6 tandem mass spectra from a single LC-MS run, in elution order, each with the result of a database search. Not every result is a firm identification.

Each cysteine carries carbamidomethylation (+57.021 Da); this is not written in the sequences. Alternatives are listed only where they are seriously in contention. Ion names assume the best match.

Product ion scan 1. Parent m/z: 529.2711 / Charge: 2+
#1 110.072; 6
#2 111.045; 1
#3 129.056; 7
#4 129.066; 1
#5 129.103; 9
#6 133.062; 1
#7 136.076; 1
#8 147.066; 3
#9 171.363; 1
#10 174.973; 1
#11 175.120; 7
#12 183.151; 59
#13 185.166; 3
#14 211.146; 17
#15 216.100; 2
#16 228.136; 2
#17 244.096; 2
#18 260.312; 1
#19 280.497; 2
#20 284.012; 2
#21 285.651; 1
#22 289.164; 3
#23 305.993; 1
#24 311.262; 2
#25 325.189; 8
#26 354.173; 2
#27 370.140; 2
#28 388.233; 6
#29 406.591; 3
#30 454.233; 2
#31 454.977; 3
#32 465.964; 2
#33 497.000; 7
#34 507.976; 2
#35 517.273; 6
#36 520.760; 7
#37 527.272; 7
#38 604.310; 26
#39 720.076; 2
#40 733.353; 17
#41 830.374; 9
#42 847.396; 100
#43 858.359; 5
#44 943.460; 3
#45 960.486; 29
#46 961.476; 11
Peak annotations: y1 +R = 175.120 | y2 +N = 289.164 | y3 +V = 388.233 | y4 +E = 517.273 | y5 +S = 604.310 | y6 +E = 733.353 | y7 +N = 847.396 | y8 +L = 960.486 | b2 +PL = 211.146 | b3 +N = 325.189 | b4 +E = 454.233 | y7-NH3 = 830.374 | y8-NH3 = 943.460 | a2 = 183.151 | parent-NH3++ = 520.760 | internal NE-CO = 216.100 | internal LN = 228.136 | internal NE = 244.096
Sequence: PLNESEVNR
Est. probability: 99%
Chemical formula: C43H72N14O17

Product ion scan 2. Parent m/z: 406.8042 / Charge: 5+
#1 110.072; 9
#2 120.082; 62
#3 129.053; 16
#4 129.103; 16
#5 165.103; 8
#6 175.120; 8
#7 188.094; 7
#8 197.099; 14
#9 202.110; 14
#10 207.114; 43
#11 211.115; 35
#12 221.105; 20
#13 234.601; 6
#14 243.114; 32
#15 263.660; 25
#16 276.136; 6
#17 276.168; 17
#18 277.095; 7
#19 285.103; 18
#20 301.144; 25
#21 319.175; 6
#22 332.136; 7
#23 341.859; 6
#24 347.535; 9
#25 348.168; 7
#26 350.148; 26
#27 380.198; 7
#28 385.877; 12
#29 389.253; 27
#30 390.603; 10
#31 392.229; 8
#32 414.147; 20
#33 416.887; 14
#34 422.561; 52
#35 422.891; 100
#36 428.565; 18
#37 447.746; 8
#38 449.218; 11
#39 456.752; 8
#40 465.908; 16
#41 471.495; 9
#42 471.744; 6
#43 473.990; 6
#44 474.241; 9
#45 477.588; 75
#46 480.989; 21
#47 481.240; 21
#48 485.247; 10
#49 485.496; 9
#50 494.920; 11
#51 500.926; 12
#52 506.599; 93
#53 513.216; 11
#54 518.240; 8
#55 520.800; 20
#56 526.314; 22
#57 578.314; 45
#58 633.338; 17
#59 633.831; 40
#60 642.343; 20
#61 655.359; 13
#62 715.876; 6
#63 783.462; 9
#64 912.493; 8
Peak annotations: y1 +R = 175.120 | y2 +T = 276.168 | y3 +L = 389.253 | y4 +H = 526.314 | y4++ = 263.660 | y5 +E = 655.359 | y6++ +K = 392.229 | y7 +E = 912.493 | y7++ = 456.752 | y8++ +K = 520.800 | y8+++ = 347.535 | y9++ +D = 578.314 | y9+++ = 385.877 | y10++ +Q = 642.343 | y10+++ = 428.565 | y11++ +F = 715.876 | y11+++ = 477.588 | y12+++ +S = 506.599 | b2 +M[Oxidation]H = 285.103 | b3 +E = 414.147 | b4 +V = 513.216 | y5-H2O++ = 319.175 | y7-H2O++ = 447.746 | y10-H2O++ = 633.338 | y10-NH3++ = 633.831 | b2-CH4SO = 221.105 | b3-CH4SO = 350.148 | b4-CH4SO = 449.218 | internal FQ = 276.136 | internal EHL = 380.198 | internal EHLT = 481.240 | Imm-H = 110.072 | Imm-F = 120.082
Sequence: M[Oxidation]HEVSFQDKEKEHLTR
Est. probability: 99%
Chemical formula: C86H136N26O29S

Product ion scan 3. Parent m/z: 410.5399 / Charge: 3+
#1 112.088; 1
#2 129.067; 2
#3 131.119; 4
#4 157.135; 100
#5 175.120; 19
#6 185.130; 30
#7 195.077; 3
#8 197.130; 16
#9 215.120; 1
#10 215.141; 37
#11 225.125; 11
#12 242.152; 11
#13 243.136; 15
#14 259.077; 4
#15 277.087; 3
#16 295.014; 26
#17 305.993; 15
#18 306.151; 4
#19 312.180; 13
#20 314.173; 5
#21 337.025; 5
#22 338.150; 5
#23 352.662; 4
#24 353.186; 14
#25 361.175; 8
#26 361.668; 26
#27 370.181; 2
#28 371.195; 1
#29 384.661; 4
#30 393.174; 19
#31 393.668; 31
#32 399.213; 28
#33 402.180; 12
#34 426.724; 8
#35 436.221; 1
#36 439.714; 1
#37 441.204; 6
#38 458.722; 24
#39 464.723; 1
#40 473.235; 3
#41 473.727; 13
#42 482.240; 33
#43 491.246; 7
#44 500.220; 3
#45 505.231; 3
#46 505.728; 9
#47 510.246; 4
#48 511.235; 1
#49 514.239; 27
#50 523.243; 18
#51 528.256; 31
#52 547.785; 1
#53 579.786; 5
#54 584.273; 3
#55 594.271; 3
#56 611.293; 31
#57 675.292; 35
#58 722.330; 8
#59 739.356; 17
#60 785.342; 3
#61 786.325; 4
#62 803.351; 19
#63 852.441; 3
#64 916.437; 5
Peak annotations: y1 +R = 175.120 | y2 +H = 312.180 | y3 +S = 399.213 | y4 +E = 528.256 | y5 +M[Oxidation] = 675.292 | y5++ = 338.150 | y6 +Q = 803.351 | y6++ = 402.180 | y7 +L = 916.437 | y7++ = 458.722 | y7+++ = 306.151 | y8++ +E = 523.243 | y9++ +L = 579.786 | b2 +AL = 185.130 | b3 +E = 314.173 | y4-H2O = 510.246 | y5-CH4SO = 611.293 | y6-CH4SO = 739.356 | y6-H2O = 785.342 | y6-NH3 = 786.325 | y6-CH4SO++ = 370.181 | y6-H2O++ = 393.174 | y6-NH3++ = 393.668 | y7-CH4SO = 852.441 | y7-CH4SO++ = 426.724 | y8-CH4SO++ = 491.246 | y8-H2O++ = 514.239 | y9-CH4SO++ = 547.785 | a2 = 157.135 | internal LE-CO = 215.141 | internal LE-H2O = 225.125 | internal LQ = 242.152 | internal LE = 243.136 | internal M[Oxidation]E-H2O = 259.077 | internal M[Oxidation]E = 277.087 | internal ELQ-H2O = 353.186 | internal ELQ = 371.195 | Imm-R-NH3 = 112.088
Sequence: ALELQM[Oxidation]ESHR
Est. probability: 99%
Chemical formula: C50H84N16O18S

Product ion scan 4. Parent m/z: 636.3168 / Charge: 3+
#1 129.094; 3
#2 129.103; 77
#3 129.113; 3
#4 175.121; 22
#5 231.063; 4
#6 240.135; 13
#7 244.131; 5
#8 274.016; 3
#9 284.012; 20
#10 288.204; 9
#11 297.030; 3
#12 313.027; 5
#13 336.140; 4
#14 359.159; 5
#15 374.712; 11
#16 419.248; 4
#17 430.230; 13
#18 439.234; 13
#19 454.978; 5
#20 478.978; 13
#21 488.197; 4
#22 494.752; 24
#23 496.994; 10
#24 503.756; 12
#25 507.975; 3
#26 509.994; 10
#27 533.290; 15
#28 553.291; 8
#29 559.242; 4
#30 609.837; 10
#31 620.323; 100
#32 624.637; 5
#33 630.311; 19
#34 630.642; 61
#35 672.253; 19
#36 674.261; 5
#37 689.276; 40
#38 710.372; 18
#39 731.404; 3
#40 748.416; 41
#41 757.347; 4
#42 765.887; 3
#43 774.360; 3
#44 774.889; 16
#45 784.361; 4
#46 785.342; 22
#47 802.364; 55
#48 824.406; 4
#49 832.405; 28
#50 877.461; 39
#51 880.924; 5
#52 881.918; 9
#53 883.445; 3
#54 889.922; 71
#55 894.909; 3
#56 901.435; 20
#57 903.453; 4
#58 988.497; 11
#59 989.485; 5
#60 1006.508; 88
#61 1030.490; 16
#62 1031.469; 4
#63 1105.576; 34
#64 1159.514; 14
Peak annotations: y1 +R = 175.121 | y2 +I = 288.204 | y3 +M = 419.248 | y4 +N = 533.290 | y5 +S = 620.323 | y6 +K = 748.416 | y6++ = 374.712 | y7 +E = 877.461 | y7++ = 439.234 | y8 +E = 1006.508 | y8++ = 503.756 | y9 +V = 1105.576 | y9++ = 553.291 | y10++ +L = 609.837 | y12++ +SN = 710.372 | y13++ +E = 774.889 | y14++ +D = 832.405 | y15++ +D = 889.922 | b2 +KD = 244.131 | b3 +D = 359.159 | b4 +E = 488.197 | b6 +SN = 689.276 | b7 +L = 802.364 | b8 +V = 901.435 | b10 +EE = 1159.514 | y7-H2O++ = 430.230 | y8-H2O = 988.497 | y8-NH3 = 989.485 | y8-H2O++ = 494.752 | y13-H2O++ = 765.887 | y15-H2O++ = 880.924 | b6-NH3 = 672.253 | b6-H2O++ = 336.140 | b7-H2O = 784.361 | b7-NH3 = 785.342 | parent-H2O+++ = 630.311 | parent-NH3+++ = 630.642 | internal DD = 231.063 | Imm-R = 129.113
Sequence: KDDESNLVEEKSNMIR
Est. probability: 99%
Chemical formula: C77H131N23O31S

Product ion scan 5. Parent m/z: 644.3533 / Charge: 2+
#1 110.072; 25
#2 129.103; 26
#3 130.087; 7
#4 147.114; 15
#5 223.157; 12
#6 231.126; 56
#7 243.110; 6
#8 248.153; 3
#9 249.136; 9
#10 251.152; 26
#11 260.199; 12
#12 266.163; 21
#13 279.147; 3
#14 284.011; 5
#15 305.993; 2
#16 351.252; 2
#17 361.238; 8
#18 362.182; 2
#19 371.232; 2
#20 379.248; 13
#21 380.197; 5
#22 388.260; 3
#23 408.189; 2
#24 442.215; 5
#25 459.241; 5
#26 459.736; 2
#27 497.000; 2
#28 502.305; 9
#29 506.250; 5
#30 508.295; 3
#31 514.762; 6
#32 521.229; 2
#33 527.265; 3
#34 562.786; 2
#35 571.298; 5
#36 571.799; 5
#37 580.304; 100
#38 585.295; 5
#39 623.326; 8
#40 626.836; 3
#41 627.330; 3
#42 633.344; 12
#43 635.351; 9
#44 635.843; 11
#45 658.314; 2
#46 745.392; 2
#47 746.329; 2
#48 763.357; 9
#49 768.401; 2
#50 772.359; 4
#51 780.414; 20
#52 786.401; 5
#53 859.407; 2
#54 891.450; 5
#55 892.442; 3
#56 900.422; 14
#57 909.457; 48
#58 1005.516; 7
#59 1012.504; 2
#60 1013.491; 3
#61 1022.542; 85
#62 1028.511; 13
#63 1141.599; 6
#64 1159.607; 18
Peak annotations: y1 +K = 147.114 | y2 +L = 260.199 | y3 +Q = 388.260 | y4 +N = 502.305 | y5 +M = 633.344 | y6 +F = 780.414 | y7 +E = 909.457 | y8 +L = 1022.542 | y9 +H = 1159.607 | y9++ = 580.304 | b2 +KH = 266.163 | b3 +L = 379.248 | b4 +E = 508.295 | b6 +FM = 786.401 | b8 +NQ = 1028.511 | b8++ = 514.762 | b9 +L = 1141.599 | b9++ = 571.298 | y1-H2O = 129.103 | y1-NH3 = 130.087 | y3-NH3 = 371.232 | y7-H2O = 891.450 | y8-NH3 = 1005.516 | y9-NH3++ = 571.799 | b2-H2O = 248.153 | b2-NH3 = 249.136 | b3-H2O = 361.238 | b6-H2O = 768.401 | b7-NH3++ = 442.215 | b8-NH3++ = 506.250 | b9-NH3++ = 562.786 | a3 = 351.252 | parent-H2O++ = 635.351 | parent-NH3++ = 635.843 | internal HL-CO = 223.157 | internal NQ = 243.110 | internal HL = 251.152 | internal HLE-H2O = 362.182 | internal HLE = 380.197 | internal HLEF = 527.265 | Imm-H = 110.072
Sequence: KHLEFMNQLK
Est. probability: 99%
Chemical formula: C58H94N16O15S

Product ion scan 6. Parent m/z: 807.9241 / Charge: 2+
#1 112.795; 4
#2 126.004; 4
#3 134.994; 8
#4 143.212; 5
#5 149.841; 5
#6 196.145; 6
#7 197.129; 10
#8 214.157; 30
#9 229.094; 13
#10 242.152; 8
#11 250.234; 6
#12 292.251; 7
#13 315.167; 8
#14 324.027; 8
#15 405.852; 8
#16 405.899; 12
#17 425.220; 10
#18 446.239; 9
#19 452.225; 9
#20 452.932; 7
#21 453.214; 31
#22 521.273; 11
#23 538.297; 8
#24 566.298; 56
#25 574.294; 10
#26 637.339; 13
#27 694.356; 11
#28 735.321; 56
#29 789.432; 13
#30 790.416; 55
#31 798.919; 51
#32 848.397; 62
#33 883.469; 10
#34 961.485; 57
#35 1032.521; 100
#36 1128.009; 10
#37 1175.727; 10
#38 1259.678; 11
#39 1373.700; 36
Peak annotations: y4 = 446.239 | y6 +CQ[Deamidated] = 735.321 | y7 +L = 848.397 | y8 +L = 961.485 | y9 +A = 1032.521 | y12 +NNL = 1373.700 | b2 +QL = 242.152 | y3-NH3 = 315.167 | b4-H2O = 452.225 | b4-NH3 = 453.214 | b5-NH3 = 566.298 | b6-NH3 = 637.339 | a2 = 214.157 | parent-H2O++ = 798.919 | internal NN = 229.094
Sequence: QLNNLALLCQ[Deamidated]NQGK
Est. probability: 75%
Next best: QLNNLALLCQN[Deamidated]QGK, probability 10%
The fragments leave the site open.

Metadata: Material from Homo sapiens was analysed. Peptides were produced with trypsin as the protease. MS2 fragmentation method: HCD.